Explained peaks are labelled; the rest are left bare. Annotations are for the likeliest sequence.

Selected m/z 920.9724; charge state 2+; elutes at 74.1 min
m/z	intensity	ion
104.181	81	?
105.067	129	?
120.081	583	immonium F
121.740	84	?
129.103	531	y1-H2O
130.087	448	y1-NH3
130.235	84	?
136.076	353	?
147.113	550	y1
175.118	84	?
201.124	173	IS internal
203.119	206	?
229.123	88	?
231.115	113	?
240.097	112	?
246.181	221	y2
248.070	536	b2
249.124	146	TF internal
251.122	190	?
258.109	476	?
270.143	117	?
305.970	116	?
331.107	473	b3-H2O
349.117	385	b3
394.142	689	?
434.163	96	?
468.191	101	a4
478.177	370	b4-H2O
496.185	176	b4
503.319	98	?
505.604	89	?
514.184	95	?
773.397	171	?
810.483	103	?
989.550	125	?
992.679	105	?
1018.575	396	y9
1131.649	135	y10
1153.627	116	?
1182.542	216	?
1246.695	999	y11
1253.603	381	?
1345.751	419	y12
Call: SC(+57.02)TFVDISKESIDIVK
Confidence: almost certain
Other candidates: nothing close
Formula: C80H133N19O28S
Calculated monoisotopic mass: 1839.9288 Da
Error: +0.8 ppm
Matched intensity: 60%
Backbone bonds with an ion: 8 of 15
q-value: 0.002
Protein match: Rna methyltransferase, rsmd family (CD630_25590, Q182P7)
Order not fixed by the main ion series: S1-C2, S8-I14

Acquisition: The specimen is from Clostridioides difficile 630. Experimental condition: strain: 630; material: spores; extract: total spore proteins, urea 8 M. The enzyme used for digestion was trypsin. The instrument in this experiment was Q Exactive HF; ions were fragmented by HCD.